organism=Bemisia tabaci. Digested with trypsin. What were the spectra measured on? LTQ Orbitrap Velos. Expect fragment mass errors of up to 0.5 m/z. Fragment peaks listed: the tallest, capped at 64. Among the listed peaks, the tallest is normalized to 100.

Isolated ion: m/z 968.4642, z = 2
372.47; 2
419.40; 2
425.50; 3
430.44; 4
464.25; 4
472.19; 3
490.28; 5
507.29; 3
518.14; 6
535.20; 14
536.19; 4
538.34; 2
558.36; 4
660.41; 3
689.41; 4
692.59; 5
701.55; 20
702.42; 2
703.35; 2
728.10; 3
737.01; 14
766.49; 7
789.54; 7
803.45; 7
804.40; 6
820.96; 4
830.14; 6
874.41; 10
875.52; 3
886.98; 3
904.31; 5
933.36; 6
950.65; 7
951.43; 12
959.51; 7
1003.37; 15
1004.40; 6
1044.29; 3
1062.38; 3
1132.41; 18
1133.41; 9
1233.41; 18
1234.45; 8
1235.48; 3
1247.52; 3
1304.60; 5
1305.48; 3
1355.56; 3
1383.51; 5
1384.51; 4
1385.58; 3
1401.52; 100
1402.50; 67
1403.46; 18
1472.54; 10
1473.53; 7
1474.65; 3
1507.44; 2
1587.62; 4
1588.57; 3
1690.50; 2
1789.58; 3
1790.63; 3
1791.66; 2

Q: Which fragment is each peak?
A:
m/z 464.25: b4+
m/z 507.29: a5+
m/z 518.14: b5-NH3+
m/z 535.20: b5+
m/z 536.19: b5+ isotope
m/z 558.36: y5+
m/z 689.41: y6+
m/z 701.55: y13++
m/z 703.35: b7+
m/z 737.01: y14++
m/z 803.45: y7+
m/z 874.41: y8+
m/z 875.52: y8+ isotope
m/z 886.98: y17++
m/z 933.36: b9+
m/z 959.51: parent-H2O++
m/z 1003.37: y9+
m/z 1004.40: y9+ isotope
m/z 1044.29: b10-H2O+
m/z 1062.38: b10+
m/z 1132.41: y10+
m/z 1233.41: y11+
m/z 1234.45: y11+ isotope
m/z 1247.52: b12+
m/z 1304.60: y12+
m/z 1305.48: y12+ isotope
m/z 1383.51: y13-H2O+
m/z 1384.51: y13-H2O+ isotope
m/z 1401.52: y13+
m/z 1402.50: y13+ isotope
m/z 1472.54: y14+
m/z 1473.53: y14+ isotope
m/z 1587.62: y15+
m/z 1588.57: y15+ isotope
m/z 1690.50: b16+
m/z 1789.58: b17+
m/z 1790.63: b17+ isotope

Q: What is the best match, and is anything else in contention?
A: {"YNADAPATEEANMQALVK": 0.99}

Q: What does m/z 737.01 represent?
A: Assignment for m/z 737.01: y14++, i.e. the last 14 residues (APATEEANMQALVK), charge 2+.

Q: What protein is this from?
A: Uncharacterized protein (BEMITA_LOCUS7012, A0A9P0F4S6), residues 50 to 67.

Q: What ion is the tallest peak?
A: The peak at m/z 1401.52 comes from y13+, that is, the last 13 residues (PATEEANMQALVK), charge 1+.

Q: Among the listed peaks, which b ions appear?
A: b4, b5, b7, b9, b10, b12, b16 and b17.